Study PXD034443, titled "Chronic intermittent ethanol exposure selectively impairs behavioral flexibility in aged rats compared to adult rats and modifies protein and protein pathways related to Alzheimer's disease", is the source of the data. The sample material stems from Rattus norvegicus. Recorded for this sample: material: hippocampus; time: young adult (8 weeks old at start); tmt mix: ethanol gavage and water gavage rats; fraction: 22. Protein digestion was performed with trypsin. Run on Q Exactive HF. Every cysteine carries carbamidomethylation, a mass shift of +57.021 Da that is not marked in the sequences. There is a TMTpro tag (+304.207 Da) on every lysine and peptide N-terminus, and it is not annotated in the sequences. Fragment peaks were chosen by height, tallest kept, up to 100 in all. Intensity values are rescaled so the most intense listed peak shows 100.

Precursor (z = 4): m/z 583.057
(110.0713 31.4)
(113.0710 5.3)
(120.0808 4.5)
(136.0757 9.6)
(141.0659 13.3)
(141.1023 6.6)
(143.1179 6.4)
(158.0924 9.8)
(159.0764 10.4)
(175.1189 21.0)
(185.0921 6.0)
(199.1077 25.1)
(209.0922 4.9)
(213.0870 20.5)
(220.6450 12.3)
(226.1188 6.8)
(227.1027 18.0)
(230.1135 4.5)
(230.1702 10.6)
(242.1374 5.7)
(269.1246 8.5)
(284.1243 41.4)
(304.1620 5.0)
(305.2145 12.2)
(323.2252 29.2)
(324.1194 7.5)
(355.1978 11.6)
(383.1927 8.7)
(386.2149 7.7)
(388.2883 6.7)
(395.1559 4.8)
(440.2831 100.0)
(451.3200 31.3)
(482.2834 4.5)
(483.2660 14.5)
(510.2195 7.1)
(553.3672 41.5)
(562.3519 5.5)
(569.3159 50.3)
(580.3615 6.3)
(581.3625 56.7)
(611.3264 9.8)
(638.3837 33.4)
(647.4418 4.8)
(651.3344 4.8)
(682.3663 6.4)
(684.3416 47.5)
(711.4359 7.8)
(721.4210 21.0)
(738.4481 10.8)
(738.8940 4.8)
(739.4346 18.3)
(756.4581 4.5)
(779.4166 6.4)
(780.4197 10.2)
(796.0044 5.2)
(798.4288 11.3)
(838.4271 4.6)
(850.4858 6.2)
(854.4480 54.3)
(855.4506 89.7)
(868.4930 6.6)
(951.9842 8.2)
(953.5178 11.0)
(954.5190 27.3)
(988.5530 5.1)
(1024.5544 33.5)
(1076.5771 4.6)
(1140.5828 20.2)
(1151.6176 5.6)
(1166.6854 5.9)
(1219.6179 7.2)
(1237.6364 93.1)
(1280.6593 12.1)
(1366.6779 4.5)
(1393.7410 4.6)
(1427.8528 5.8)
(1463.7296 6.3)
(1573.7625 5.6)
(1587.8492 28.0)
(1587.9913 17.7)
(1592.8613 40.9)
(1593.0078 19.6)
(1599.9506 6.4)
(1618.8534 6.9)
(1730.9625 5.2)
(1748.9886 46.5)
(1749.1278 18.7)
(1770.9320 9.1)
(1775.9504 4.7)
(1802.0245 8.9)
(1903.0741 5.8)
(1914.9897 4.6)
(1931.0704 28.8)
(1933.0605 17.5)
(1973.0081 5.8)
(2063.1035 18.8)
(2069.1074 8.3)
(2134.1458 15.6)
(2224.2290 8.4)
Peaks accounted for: 175.1189 y1; 482.2834 y4; 569.3159 y5; 684.3416 y6; 854.4480 y8; 953.5178 y9; 1024.5544 y10; 581.3625 b2; 638.3837 b3; 739.4346 b4; 158.0924 y1-NH3; 779.4166 y7-H2O; 1219.6179 y12-NH3; 1573.7625 y15-NH3; 721.4210 b4-H2O; 440.2831 a1; 553.3672 a2; 711.4359 a4; 284.1243 int. PDA; 383.1927 int. PDAV; 510.2195 int. PEPDA; 110.0713 immonium H; 136.0757 immonium Y; 305.2145 intact tag
Peptide candidates:
#1 YLGTQPEPDAVGLDSGHIR: almost certain, 99%
Modifications: only the fixed ones
Chemical formula: C96[13C]7H162N26[15N]2O33
Calculated monoisotopic mass: 2328.2035 Da
Matched intensity: 39%
Backbone bonds with an ion: 10 of 18
Protein match: Thiosulfate sulfurtransferase (Tst, P24329)
Protein positions: 188-206
Order not fixed by the main ion series: Y1-L2, Q5-D9, G12-L13, G16-I18